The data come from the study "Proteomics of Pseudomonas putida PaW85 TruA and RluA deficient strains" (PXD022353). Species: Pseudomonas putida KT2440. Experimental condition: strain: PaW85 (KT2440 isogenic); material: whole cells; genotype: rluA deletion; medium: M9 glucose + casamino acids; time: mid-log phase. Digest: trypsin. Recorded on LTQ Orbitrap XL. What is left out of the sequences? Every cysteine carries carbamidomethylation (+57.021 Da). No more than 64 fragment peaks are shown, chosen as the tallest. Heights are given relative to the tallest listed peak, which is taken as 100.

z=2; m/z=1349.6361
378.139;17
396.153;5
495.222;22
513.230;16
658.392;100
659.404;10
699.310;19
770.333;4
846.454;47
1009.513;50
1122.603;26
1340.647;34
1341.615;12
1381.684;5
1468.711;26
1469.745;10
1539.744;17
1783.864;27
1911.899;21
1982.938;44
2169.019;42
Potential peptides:
- QGGSSIWAQDEASCVIYGMPMAIVK	0.85
- QGGSTVWAQDEASCVIYGMPMAIVK	0.05
Different peptides fit this precursor.
PTMs: only the fixed ones; Formula: C117H184N30O37S3; Calculated monoisotopic mass: 2697.2601 Da; Matched intensity: 86%; Backbone bonds with an ion: 11 of 24
Annotated peaks (top candidate): 658.392 = y6 | 1009.513 = y9 | 846.454 = y8 | 1982.938 = y18 | 2169.019 = y19 | 1340.647 = p-H2O 2+ | 1783.864 = y16 | 1122.603 = y10 | 1468.711 = y13 | 1911.899 = y17 | 699.310 = b7-NH3 | 1539.744 = y14 | 513.230 = b6-NH3 | 1381.684 = y12 | 770.333 = b8-NH3